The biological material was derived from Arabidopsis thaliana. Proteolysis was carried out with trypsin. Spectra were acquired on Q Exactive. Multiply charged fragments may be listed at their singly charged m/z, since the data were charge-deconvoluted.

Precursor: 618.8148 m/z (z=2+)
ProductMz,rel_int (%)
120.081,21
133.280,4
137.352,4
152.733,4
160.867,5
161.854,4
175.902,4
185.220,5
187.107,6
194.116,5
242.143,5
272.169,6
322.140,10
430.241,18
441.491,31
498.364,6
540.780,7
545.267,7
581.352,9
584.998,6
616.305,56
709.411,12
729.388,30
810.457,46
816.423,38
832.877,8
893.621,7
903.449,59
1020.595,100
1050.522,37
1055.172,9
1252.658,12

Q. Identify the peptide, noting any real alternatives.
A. VSFSSLADGTPR
Confidence in the match: secure

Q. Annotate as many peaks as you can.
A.
272.169 → y(2)
430.241 → y(4)
545.267 → y(5)
616.305 → y(6)
729.388 → y(7)
816.423 → y(8)
903.449 → y(9)
1050.522 → y(10)
187.107 → b(2)
322.140 → internal SFS
120.081 → imm. F